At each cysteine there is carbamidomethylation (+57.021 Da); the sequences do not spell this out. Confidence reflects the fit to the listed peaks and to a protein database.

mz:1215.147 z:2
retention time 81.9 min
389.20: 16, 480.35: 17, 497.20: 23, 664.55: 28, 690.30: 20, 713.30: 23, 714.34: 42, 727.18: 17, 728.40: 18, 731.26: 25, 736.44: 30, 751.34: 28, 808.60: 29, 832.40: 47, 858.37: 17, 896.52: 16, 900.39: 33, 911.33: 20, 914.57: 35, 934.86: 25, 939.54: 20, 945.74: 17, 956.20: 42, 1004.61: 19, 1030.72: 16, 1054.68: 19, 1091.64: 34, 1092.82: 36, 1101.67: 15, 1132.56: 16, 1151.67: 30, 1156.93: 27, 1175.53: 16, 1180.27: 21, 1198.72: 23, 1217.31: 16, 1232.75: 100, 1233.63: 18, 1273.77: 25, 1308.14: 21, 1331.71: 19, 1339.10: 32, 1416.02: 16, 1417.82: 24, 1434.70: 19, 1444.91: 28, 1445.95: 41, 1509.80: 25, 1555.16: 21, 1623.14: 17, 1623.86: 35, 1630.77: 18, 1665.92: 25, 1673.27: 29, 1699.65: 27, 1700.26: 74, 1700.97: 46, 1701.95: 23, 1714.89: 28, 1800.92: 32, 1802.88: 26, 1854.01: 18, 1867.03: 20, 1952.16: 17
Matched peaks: y7 = 832.40; y8 +L = 945.74; y10 +TW = 1232.75; y11 +V = 1331.71; y12 +L = 1444.91; y15 +LAA = 1700.26; y16 +T = 1800.92; b9 = 914.57; b9-H2O = 896.52; y10 iso1 = 1233.63
Best candidate: LASLDETLAALVTWLDQDDVIK (prob. 0.90)
Modifications: none
Molecular formula: C109H177N25O37
Bond coverage: 8 of 21
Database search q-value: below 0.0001
Source protein: Succinyl-diaminopimelate desuccinylase (H641_07572, U1GFT1)
Residues whose order the peaks leave open: L1-E6, L8-A9, T13-W14, D16-K22

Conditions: The analysed material came from Cutibacterium granulosum DSM 20700. Cleaved with trypsin. These are CID spectra acquired on Orbitrap Fusion Lumos. Expect fragment mass errors of up to 0.5 m/z.